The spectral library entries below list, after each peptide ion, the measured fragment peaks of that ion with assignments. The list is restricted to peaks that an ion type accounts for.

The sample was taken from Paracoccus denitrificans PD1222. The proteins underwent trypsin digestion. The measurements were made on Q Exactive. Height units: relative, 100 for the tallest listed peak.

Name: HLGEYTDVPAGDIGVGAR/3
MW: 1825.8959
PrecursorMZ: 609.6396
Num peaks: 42
129.07 1 int. AG
136.08 11 Imm-Y
141.10 30 int. PA-CO
158.09 3 y1-NH3
169.10 26 int. PA
171.11 8 int. LG
175.12 19 y1
197.13 14 int. VP
199.07 4 int. TD-H2O
217.08 7 int. TD
223.16 15 a2
226.12 10 int. PAG
251.15 33 b2
286.15 4 y3-NH3
300.15 1 int. LGE
303.18 12 y3
308.17 3 b3
341.15 31 int. PAGD
342.16 13 b6-H2O++
344.20 4 y7++
399.68 4 b7-H2O++
402.25 6 y4
437.21 21 b4
442.24 3 y5-NH3
454.23 4 int. PAGDI
456.75 54 y10++
459.27 46 y5
572.35 45 y6
600.28 15 b5
683.32 8 b6-H2O
687.38 12 y7
701.33 5 b6
744.40 60 y8
798.34 10 b7-H2O
815.44 59 y9
887.43 16 a8
894.48 3 y10-H2O
895.47 2 y10-NH3
897.41 7 b8-H2O
912.49 100 y10
915.42 46 b8
1255.56 3 b12
Estimated confidence: confident, 99%